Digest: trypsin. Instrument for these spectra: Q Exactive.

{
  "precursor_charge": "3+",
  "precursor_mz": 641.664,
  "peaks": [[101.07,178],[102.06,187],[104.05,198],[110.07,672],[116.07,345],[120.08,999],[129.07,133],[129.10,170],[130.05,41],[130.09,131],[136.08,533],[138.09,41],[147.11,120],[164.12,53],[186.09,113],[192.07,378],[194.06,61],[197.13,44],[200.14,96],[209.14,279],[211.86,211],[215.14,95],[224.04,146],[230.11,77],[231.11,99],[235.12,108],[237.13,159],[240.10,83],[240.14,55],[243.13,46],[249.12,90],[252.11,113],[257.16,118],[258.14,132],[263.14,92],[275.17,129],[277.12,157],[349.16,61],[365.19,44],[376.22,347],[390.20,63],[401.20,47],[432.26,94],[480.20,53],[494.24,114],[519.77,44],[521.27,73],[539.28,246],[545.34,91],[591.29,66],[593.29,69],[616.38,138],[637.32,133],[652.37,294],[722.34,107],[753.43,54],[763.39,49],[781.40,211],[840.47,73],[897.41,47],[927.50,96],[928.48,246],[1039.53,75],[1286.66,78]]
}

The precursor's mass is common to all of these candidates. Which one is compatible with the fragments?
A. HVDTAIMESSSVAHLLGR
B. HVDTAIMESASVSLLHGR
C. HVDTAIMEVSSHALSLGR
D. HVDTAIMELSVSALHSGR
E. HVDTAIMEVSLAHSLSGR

The answer is HVDTAIMEVSSHALSLGR, option C. Per candidate, the matched b and y ions number 4 for A, 4 for B, 10 for C, 4 for D and 7 for E.

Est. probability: 0.99
Annotation: y4 (432.26); y5 (545.34); y6 (616.38); y7 (753.43); y8 (840.47); y9 (927.50); y12 (1286.66); b2 (237.13); b6 (637.32); b8 (897.41); a2 (209.14); SLG-H2O internal (240.14); SLG internal (258.14); DTAI internal (401.20); immonium E (102.06); immonium M (104.05); immonium H (110.07)